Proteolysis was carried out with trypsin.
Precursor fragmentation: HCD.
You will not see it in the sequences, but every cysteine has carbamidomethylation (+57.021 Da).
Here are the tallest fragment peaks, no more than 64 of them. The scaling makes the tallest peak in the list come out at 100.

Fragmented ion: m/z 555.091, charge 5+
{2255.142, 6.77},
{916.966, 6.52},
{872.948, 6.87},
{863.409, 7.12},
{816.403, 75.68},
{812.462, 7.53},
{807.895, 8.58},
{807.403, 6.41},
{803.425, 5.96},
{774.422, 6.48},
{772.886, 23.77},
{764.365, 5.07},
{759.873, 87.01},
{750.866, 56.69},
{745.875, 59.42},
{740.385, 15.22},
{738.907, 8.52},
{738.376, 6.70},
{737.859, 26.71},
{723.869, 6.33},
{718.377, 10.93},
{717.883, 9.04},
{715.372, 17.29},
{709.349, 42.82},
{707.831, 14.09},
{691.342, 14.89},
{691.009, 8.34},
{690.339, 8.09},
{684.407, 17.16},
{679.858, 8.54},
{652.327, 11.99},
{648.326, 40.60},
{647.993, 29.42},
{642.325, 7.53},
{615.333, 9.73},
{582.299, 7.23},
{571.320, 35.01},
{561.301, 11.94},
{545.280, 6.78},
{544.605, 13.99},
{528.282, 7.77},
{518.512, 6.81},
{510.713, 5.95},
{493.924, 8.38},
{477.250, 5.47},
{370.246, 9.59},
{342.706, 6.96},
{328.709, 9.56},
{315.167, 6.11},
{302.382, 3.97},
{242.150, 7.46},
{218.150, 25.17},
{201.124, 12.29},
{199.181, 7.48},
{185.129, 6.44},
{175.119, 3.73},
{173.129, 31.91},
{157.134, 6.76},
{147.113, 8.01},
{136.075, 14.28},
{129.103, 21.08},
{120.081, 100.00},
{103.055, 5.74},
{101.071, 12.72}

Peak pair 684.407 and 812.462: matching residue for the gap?
The gap is 128.055, which matches glutamine (Q), residue mass 128.059.

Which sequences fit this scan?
{"KQISNLQQSISDAEQRGENALKDAK": "firm, 99%"}

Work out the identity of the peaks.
[(101.071, "Q immonium"), (120.081, "b_2-H2O 2+"), (129.103, "y_1-H2O"), (147.113, "y_1"), (201.124, "y_2-NH3"), (218.150, "y_2"), (315.167, "y_3-H2O"), (342.706, "b_6 2+"), (370.246, "b_3"), (477.250, "y_13 3+"), (544.605, "y_15 3+"), (571.320, "b_5"), (582.299, "y_16 3+"), (615.333, "y_11 2+"), (679.858, "y_12 2+"), (684.407, "b_6"), (715.372, "y_13 2+"), (764.365, "y_14-NH3 2+"), (772.886, "y_14 2+"), (807.403, "y_15-H2O 2+"), (807.895, "y_15-NH3 2+"), (812.462, "b_7"), (816.403, "y_15 2+"), (872.948, "y_16 2+")]